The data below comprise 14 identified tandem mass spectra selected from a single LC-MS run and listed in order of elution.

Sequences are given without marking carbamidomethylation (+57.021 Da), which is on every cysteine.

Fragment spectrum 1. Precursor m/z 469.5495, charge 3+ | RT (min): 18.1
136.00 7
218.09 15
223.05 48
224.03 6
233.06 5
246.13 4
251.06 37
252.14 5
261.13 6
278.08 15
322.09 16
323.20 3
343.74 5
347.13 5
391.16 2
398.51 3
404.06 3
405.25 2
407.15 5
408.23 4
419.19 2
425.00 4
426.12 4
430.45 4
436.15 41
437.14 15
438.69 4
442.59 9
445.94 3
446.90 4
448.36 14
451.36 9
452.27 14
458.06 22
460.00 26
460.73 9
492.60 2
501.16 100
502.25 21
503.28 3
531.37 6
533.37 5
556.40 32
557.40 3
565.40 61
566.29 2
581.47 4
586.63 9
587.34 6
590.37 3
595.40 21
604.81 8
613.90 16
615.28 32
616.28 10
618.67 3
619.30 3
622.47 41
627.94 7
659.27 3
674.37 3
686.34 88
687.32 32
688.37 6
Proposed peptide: YNEGM[Oxidation]HQAIEAK - 99%
PTMs: oxidation on M5 | Calculated monoisotopic mass: 1405.6296 Da | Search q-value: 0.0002 | Protein: Protein translocase subunit SecA 1 (secA1, P9WGP5) | Neutral mass: 1405.627 Da
Matched peaks: 218.09 -> y2, 278.08 -> b2, 347.13 -> y3, 407.15 -> b3, 460.00 -> y4, 501.16 -> y9^2+, 531.37 -> y5, 565.40 -> y10^2+, 595.40 -> b10^2+, 622.47 -> y11^2+, 659.27 -> y6

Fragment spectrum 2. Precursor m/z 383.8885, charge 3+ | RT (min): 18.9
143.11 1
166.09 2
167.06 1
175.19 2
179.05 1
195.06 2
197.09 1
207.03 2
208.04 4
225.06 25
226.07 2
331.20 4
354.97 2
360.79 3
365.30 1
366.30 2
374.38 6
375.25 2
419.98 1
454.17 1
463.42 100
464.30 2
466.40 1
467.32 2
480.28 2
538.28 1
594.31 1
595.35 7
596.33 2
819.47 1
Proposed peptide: SHPIVAVDRR - 90%
PTMs: none | Calculated monoisotopic mass: 1148.6414 Da | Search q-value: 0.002 | Neutral mass: 1148.644 Da
Matched peaks: 166.09 -> y2^2+, 207.03 -> b2-18, 208.04 -> b2-17, 225.06 -> b2, 331.20 -> y2, 354.97 -> y9^3+, 463.42 -> y8^2+

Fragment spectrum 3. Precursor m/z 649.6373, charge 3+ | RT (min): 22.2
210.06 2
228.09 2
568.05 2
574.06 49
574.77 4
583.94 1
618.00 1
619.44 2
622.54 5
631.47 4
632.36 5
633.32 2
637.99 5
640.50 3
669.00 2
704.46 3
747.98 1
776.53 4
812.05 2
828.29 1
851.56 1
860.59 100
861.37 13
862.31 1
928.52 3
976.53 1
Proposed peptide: QVPAGSAGIDM[Oxidation]DDDERVR - 90%
PTMs: oxidation on M11 | Calculated monoisotopic mass: 1945.8800 Da | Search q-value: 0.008 | Protein: DoxX family protein (DSJ38_21440, A0AB73YLC8) | Neutral mass: 1945.890 Da
Matched peaks: 574.06 -> y16^3+, 574.77 -> y9-18^2+, 631.47 -> y10-18^2+, 640.50 -> y10^2+, 669.00 -> y11^2+, 704.46 -> y12^2+, 776.53 -> y14^2+, 860.59 -> y16^2+

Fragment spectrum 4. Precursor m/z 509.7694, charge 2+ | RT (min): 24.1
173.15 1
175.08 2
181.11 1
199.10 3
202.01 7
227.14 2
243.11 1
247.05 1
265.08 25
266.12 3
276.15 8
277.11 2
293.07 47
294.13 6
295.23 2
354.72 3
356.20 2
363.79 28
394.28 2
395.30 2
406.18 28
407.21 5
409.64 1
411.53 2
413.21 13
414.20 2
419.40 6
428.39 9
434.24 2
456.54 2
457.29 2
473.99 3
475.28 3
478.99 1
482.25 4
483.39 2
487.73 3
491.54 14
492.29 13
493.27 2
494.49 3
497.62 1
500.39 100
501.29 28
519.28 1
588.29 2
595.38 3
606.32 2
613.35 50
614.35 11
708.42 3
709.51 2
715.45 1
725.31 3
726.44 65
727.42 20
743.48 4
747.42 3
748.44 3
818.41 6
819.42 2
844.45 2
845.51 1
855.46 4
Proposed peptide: YELLSHTR - 99%
PTMs: none | Calculated monoisotopic mass: 1017.5243 Da | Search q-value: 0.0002 | Protein: UPF0182 protein Rv3193c (Rv3193c, P9WFL3) | Neutral mass: 1017.524 Da
Matched peaks: 175.08 -> y1, 265.08 -> a2, 276.15 -> y2, 293.07 -> b2, 363.79 -> y6^2+, 395.30 -> y3-18, 406.18 -> b3, 407.21 -> b3 13C, 413.21 -> y3, 414.20 -> y3 13C, 428.39 -> y7^2+, 482.25 -> y4-18, 500.39 -> y4, 519.28 -> b4, 588.29 -> b5-18, 595.38 -> y5-18, 606.32 -> b5, 613.35 -> y5, 614.35 -> y5 13C, 708.42 -> y6-18, 709.51 -> y6-18 13C, 725.31 -> b6-18, 726.44 -> y6, 727.42 -> y6 13C, 743.48 -> b6, 844.45 -> b7, 845.51 -> b7 13C, 855.46 -> y7

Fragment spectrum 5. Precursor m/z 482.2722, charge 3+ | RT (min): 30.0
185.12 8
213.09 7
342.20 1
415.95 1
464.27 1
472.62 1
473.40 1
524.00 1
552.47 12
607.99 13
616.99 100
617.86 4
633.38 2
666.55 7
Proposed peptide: LVEGTDLDSVLKR - 99%
PTMs: none | Calculated monoisotopic mass: 1443.7933 Da | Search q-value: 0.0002 | Protein: Serine/threonine-protein kinase PknH (pknH, P9WI71) | Neutral mass: 1443.795 Da
Matched peaks: 185.12 -> a2, 213.09 -> b2, 552.47 -> y10^2+, 607.99 -> y11-18^2+, 616.99 -> y11^2+, 666.55 -> y12^2+

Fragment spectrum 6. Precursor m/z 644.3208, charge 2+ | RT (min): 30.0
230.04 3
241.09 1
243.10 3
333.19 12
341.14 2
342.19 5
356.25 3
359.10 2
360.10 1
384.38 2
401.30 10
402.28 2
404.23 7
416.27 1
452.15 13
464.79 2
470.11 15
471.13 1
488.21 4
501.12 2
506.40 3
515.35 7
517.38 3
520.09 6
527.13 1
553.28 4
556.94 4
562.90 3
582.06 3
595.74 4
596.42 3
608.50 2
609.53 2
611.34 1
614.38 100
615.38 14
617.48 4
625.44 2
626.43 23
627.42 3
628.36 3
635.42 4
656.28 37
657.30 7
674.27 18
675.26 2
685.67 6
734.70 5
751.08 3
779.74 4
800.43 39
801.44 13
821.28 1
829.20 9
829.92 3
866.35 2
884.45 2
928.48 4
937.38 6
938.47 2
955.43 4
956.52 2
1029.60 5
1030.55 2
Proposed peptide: EETQWPLAGTR - 99%
PTMs: none | Calculated monoisotopic mass: 1286.6255 Da | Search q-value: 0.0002 | Neutral mass: 1286.627 Da
Matched peaks: 241.09 -> b2-18, 333.19 -> y3, 342.19 -> b3-18, 404.23 -> y4, 470.11 -> b4-18, 488.21 -> b4, 515.35 -> y9^2+, 517.38 -> y5, 596.42 -> y6-18, 614.38 -> y6, 615.38 -> y6 13C, 635.42 -> precursor-18^2+, 656.28 -> b5-18, 674.27 -> b5, 675.26 -> b5 13C, 800.43 -> y7, 801.44 -> y7 13C, 866.35 -> b7-18, 884.45 -> b7, 928.48 -> y8, 937.38 -> b8-18, 955.43 -> b8, 956.52 -> b8 13C, 1029.60 -> y9, 1030.55 -> y9 13C

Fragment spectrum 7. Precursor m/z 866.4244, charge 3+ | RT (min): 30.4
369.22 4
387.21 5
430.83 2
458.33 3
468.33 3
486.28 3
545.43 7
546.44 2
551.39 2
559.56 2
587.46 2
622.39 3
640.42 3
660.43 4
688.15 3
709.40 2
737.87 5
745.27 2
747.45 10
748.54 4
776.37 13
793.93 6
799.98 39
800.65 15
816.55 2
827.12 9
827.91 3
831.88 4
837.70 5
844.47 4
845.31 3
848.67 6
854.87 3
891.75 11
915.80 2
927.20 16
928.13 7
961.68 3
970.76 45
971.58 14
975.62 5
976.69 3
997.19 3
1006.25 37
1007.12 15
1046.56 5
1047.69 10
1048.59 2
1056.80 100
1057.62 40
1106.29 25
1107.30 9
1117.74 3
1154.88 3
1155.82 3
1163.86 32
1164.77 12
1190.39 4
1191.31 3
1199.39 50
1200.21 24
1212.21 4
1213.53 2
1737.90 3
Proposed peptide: SLADVTASAEYDKEAADLSDEKLR - 99%
PTMs: none | Calculated monoisotopic mass: 2596.2504 Da | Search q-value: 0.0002 | Protein: Protein translocase subunit SecA 2 (secA2, P9WGP3) | Neutral mass: 2596.251 Da
Matched peaks: 369.22 -> b4-18, 387.21 -> b4, 430.83 -> y7^2+, 458.33 -> a5, 468.33 -> b5-18, 486.28 -> b5, 545.43 -> y4, 546.44 -> y4 13C, 587.46 -> b6, 640.42 -> b7-18, 660.43 -> y5, 688.15 -> y12^2+, 737.87 -> y20^3+, 747.45 -> y6, 748.54 -> y6 13C, 776.37 -> b15^2+ or y21^3+, 799.98 -> y22^3+, 816.55 -> b9, 827.12 -> y14^2+, 837.70 -> y23^3+, 891.75 -> y15^2+, 927.20 -> y16^2+, 970.76 -> y17^2+, 975.62 -> y8, 976.69 -> y8 13C, 997.19 -> y18-18^2+, 1006.25 -> y18^2+, 1046.56 -> y9, 1047.69 -> y19-18^2+, 1056.80 -> y19^2+, 1106.29 -> y20^2+, 1117.74 -> y10, 1163.86 -> y21^2+, 1199.39 -> y22^2+, 1212.21 -> b23^2+, 1737.90 -> b17

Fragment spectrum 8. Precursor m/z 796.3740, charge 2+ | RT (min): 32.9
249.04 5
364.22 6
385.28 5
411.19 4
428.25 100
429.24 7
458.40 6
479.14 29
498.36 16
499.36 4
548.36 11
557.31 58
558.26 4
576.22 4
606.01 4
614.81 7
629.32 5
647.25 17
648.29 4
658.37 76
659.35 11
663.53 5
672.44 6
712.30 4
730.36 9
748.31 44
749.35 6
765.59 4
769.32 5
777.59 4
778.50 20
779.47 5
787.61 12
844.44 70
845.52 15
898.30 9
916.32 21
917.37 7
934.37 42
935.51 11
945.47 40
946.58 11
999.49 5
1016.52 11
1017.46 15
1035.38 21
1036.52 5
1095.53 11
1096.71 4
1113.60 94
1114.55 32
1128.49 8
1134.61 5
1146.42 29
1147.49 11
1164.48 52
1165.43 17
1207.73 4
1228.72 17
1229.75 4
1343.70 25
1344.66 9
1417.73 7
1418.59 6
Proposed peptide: TFDDPATWTEPGVR - 99%
PTMs: none | Calculated monoisotopic mass: 1590.7314 Da | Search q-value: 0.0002 | Neutral mass: 1590.733 Da
Matched peaks: 249.04 -> b2, 364.22 -> b3, 411.19 -> y4-17, 428.25 -> y4, 429.24 -> y4 13C, 479.14 -> b4, 548.36 -> y10-18^2+ or a5, 557.31 -> y5, 576.22 -> b5, 614.81 -> y11^2+, 629.32 -> b6-18, 647.25 -> b6, 648.29 -> b6 13C, 658.37 -> y6, 659.35 -> y6 13C, 672.44 -> y12^2+, 730.36 -> b7-18, 748.31 -> b7, 749.35 -> b7 13C, 787.61 -> precursor-18^2+, 844.44 -> y7, 845.52 -> y7 13C, 916.32 -> b8-18, 934.37 -> b8, 935.51 -> b8 13C, 945.47 -> y8, 946.58 -> y8 13C, 999.49 -> y9-17, 1016.52 -> y9, 1017.46 -> b9-18, 1035.38 -> b9, 1036.52 -> b9 13C, 1095.53 -> y10-18, 1096.71 -> y10-18 13C, 1113.60 -> y10, 1114.55 -> y10 13C, 1146.42 -> b10-18, 1147.49 -> b10-18 13C, 1164.48 -> b10, 1165.43 -> b10 13C, 1228.72 -> y11, 1229.75 -> y11 13C, 1343.70 -> y12, 1344.66 -> y12 13C, 1417.73 -> b13, 1418.59 -> b13 13C

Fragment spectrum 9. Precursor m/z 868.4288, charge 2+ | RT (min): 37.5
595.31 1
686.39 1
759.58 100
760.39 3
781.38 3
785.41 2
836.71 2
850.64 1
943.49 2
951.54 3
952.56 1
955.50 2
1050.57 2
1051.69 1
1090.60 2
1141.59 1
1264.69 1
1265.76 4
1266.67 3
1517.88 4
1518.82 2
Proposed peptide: AM[Oxidation]PPSSVVGLWTFDGR - 90%
PTMs: oxidation on M2 | Calculated monoisotopic mass: 1734.8399 Da | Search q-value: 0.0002 | Protein: Uncharacterized protein Rv1836c (Rv1836c, P9WLQ9) | Neutral mass: 1734.843 Da
Matched peaks: 595.31 -> y5, 686.39 -> b7, 759.58 -> y14^2+, 781.38 -> y6, 785.41 -> b8, 951.54 -> y8, 952.56 -> y8 13C, 955.50 -> b10, 1050.57 -> y9, 1051.69 -> y9 13C, 1141.59 -> b11, 1517.88 -> y14, 1518.82 -> y14 13C

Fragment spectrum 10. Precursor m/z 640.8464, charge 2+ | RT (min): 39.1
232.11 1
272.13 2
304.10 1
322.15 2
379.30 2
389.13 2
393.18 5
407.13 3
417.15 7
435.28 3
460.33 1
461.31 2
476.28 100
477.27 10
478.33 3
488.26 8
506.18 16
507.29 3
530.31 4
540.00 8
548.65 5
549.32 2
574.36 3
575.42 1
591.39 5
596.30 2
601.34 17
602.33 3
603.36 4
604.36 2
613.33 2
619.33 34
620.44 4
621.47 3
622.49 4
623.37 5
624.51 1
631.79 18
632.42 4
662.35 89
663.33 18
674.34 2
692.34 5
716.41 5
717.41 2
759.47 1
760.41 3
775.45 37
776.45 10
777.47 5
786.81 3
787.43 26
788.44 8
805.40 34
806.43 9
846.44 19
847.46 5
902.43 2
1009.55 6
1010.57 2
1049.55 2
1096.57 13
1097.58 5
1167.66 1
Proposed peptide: IASYALWPFGR - 99%
PTMs: none | Calculated monoisotopic mass: 1279.6713 Da | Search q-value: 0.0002 | Protein: Inner membrane protein YccF (yccF, A0A045IM75) | Neutral mass: 1279.678 Da
Matched peaks: 232.11 -> y2, 272.13 -> b3, 379.30 -> y3, 417.15 -> b4-18, 435.28 -> b4, 476.28 -> y4, 477.27 -> y4 13C, 488.26 -> b5-18, 506.18 -> b5, 507.29 -> b5 13C, 540.00 -> y9-18^2+, 591.39 -> a6, 601.34 -> b6-18, 619.33 -> b6, 620.44 -> b6 13C, 631.79 -> precursor-18^2+, 662.35 -> y5, 663.33 -> y5 13C, 775.45 -> y6, 776.45 -> y6 13C, 787.43 -> b7-18, 805.40 -> b7, 806.43 -> b7 13C, 846.44 -> y7, 847.46 -> y7 13C, 1009.55 -> y8, 1010.57 -> y8 13C, 1049.55 -> b9, 1096.57 -> y9, 1097.58 -> y9 13C

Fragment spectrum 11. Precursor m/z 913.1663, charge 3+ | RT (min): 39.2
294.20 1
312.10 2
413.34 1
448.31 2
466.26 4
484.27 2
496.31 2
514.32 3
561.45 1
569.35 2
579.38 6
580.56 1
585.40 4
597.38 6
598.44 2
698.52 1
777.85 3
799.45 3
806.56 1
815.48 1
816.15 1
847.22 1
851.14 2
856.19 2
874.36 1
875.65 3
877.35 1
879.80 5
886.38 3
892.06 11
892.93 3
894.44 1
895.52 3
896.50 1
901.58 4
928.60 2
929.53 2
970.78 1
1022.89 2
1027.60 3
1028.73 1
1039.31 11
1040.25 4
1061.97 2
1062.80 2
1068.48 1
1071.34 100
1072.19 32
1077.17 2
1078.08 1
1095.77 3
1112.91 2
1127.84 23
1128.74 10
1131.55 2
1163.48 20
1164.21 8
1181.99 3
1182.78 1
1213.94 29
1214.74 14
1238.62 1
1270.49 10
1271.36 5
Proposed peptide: TPITALPTELAAM[Oxidation]REVVETLAPIER - 99%
PTMs: oxidation on M13 | Calculated monoisotopic mass: 2736.4732 Da | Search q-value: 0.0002 | Neutral mass: 2736.477 Da
Matched peaks: 466.26 -> b5-18, 484.27 -> b5, 569.35 -> a6, 579.38 -> b6-18, 580.56 -> b6-18 13C, 585.40 -> y5, 597.38 -> b6, 598.44 -> b6 13C, 799.45 -> y7, 856.19 -> b16^2+, 879.80 -> y24^3+, 1027.60 -> y9, 1028.73 -> y9 13C, 1071.34 -> y19^2+, 1112.91 -> b21^2+, 1127.84 -> y20^2+, 1163.48 -> y21^2+, 1213.94 -> y22^2+, 1270.49 -> y23^2+

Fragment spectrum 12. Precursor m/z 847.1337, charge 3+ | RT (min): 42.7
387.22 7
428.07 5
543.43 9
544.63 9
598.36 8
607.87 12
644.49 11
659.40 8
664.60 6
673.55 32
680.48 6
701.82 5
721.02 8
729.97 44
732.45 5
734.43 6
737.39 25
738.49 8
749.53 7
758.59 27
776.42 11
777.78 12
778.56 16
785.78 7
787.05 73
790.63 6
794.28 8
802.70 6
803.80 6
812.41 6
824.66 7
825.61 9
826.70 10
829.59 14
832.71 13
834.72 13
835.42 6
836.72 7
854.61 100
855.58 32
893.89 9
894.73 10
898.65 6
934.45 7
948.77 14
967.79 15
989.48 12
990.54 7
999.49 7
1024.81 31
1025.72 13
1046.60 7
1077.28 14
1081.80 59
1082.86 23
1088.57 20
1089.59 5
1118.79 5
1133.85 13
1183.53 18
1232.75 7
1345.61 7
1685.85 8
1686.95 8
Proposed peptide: EM[Oxidation]VGQGSANVVSGLLGGLPITGVIVR - 99%
PTMs: oxidation on M2 | Calculated monoisotopic mass: 2538.3840 Da | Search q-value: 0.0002 | Neutral mass: 2538.379 Da
Matched peaks: 387.22 -> y3, 428.07 -> y8^2+, 543.43 -> y5, 607.87 -> b13-18^2+, 644.49 -> y6, 664.60 -> b14-18^2+, 673.55 -> b14^2+, 721.02 -> b15-18^2+, 729.97 -> b15^2+, 749.53 -> b16-18^2+, 758.59 -> b16^2+, 776.42 -> b8, 787.05 -> b17^2+, 825.61 -> y17^2+, 834.72 -> b18-18^2+, 836.72 -> y8-18, 854.61 -> y8, 855.58 -> y8 13C, 948.77 -> b20^2+, 967.79 -> y9, 989.48 -> b10, 990.54 -> b10 13C, 1024.81 -> y10, 1025.72 -> y10 13C, 1077.28 -> b23^2+, 1081.80 -> y11, 1088.57 -> b11, 1089.59 -> b11 13C, 1133.85 -> b24^2+, 1183.53 -> b25^2+, 1232.75 -> b13, 1345.61 -> b14, 1685.85 -> b18, 1686.95 -> b18 13C

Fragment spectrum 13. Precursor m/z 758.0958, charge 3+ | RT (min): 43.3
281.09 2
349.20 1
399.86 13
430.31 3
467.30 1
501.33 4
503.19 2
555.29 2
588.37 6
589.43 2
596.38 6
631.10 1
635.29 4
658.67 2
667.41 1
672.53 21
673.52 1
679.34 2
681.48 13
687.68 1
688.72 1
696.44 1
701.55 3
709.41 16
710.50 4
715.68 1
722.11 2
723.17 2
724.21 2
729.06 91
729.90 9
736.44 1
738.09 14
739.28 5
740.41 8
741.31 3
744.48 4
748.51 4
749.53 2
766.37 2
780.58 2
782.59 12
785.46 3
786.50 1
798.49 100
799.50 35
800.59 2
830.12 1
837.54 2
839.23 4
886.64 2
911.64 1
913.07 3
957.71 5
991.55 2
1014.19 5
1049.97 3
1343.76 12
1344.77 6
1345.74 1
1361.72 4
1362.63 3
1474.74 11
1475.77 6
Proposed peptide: APQLWLPPLDETIPLSAALAR - 90%
PTMs: none | Calculated monoisotopic mass: 2271.2627 Da | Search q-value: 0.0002 | Protein: ESX-3 secretion system protein EccC3 (eccC3, P9WNA9) | Neutral mass: 2271.266 Da
Matched peaks: 399.86 -> y8^2+, 430.31 -> y4, 501.33 -> y5, 588.37 -> y6, 589.43 -> y6 13C, 596.38 -> b5, 672.53 -> b12-18^2+, 681.48 -> b12^2+, 701.55 -> y7, 709.41 -> b6, 710.50 -> b6 13C, 729.06 -> b13-18^2+, 738.09 -> b13^2+, 782.59 -> y15^2+, 798.49 -> y8, 799.50 -> y8 13C, 839.23 -> y16^2+, 886.64 -> b16^2+, 913.07 -> b17-18^2+, 957.71 -> b18^2+, 1014.19 -> b19^2+, 1343.76 -> b12-18, 1344.77 -> b12-18 13C, 1361.72 -> b12, 1362.63 -> b12 13C, 1474.74 -> b13, 1475.77 -> b13 13C

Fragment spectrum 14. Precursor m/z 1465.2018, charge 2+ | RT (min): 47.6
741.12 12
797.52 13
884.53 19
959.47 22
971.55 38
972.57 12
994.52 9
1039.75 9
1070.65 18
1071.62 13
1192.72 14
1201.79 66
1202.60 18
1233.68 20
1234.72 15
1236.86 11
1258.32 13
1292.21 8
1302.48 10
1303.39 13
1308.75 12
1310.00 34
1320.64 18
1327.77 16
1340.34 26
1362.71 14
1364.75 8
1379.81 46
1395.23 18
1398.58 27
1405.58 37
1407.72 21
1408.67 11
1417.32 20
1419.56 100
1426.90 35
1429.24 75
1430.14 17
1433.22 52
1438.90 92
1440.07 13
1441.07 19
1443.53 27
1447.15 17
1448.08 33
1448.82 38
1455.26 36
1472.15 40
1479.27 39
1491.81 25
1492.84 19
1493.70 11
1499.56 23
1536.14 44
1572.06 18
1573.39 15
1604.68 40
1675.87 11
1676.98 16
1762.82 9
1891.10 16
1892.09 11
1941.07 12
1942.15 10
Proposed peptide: AELTIPADDIQSAIEEYVSSFTADTSR - 99%
PTMs: none | Calculated monoisotopic mass: 2928.3876 Da | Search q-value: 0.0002 | Protein: ATP synthase subunit alpha (atpA, P9WPU7) | Neutral mass: 2928.389 Da
Matched peaks: 797.52 -> y7, 884.53 -> y8, 971.55 -> y9, 972.57 -> y9 13C, 1039.75 -> b10, 1070.65 -> y10, 1071.62 -> y10 13C, 1201.79 -> y22^2+, 1233.68 -> y11, 1234.72 -> y11 13C, 1236.86 -> b12-18, 1258.32 -> y23^2+, 1308.75 -> b13-17 or y24^2+, 1362.71 -> y12, 1438.90 -> b14, 1440.07 -> b14 13C, 1491.81 -> y13, 1492.84 -> y13 13C, 1604.68 -> y14, 1675.87 -> y15, 1762.82 -> y16, 1891.10 -> y17, 1892.09 -> y17 13C, 1941.07 -> b18-18, 1942.15 -> b18-18 13C

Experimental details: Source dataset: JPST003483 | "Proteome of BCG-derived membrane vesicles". The biological source of the sample is Mycobacterium tuberculosis variant bovis BCG. Vesicle proteins (10 µg) separated by 12% SDS-PAGE, Coomassie stained, 4 gel pieces per lane excised, reduced, alkylated, trypsin in-gel digested; nanoLC-MS/MS on Orbitrap Velos Pro with Advance UHPLC. Enzyme: trypsin. Acquisition was done on LTQ Orbitrap Velos Pro. Fragment masses are of low resolution, good to about 0.5 m/z.